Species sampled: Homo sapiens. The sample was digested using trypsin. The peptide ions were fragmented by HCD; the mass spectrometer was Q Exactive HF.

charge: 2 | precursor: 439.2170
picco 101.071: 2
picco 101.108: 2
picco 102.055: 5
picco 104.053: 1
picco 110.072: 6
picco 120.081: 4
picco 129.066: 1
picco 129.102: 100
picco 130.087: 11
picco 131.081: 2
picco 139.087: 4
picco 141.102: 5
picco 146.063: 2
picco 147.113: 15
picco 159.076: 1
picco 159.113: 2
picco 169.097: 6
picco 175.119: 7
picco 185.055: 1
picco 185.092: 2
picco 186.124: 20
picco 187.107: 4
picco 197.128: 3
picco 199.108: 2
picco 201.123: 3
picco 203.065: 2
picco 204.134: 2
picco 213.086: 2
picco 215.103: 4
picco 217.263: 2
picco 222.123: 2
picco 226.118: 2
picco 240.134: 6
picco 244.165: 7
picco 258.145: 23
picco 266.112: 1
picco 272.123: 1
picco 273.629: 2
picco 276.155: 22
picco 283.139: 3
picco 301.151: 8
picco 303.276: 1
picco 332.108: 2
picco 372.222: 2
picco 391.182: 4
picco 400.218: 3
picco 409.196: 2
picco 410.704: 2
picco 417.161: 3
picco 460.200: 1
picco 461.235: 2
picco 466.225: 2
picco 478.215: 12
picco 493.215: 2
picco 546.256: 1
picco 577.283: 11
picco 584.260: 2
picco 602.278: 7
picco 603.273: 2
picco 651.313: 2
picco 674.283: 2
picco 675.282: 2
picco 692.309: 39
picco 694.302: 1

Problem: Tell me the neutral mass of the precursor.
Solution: Neutral mass = 2 × (m/z − 1.00728) = 876.419 Da.

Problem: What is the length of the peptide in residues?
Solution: 8 amino acid residues.

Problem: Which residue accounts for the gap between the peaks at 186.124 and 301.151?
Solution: The gap comes to 115.027. The residue that fits is aspartate (D), residue mass 115.027.

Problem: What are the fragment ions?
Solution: y1-H2O 129.102, y6 692.309, y2-H2O 258.145, y2 276.155, b2 186.124, y1 147.113, y4 478.215, y1-NH3 130.087, y5 577.283, b3 301.151, b6 602.278, b2-NH3 169.097, Imm-E 102.055, y3 391.182, int. VS 187.107, int. DV 215.103, b3-H2O 283.139, b4 400.218, int. DVSD 417.161, int. SDE 332.108, int. SD 203.065, a4 372.222, y7²⁺ 410.704, Imm-K 101.108, int. VS-CO 159.113, y6-NH3 675.282, y4-H2O 460.200, int. SD-H2O 185.055

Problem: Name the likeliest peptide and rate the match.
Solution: GKDVSDEK 0.99

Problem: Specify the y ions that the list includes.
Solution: y1, y2, y3, y4, y5, y6 and y7.

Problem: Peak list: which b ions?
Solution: b2, b3, b4 and b6.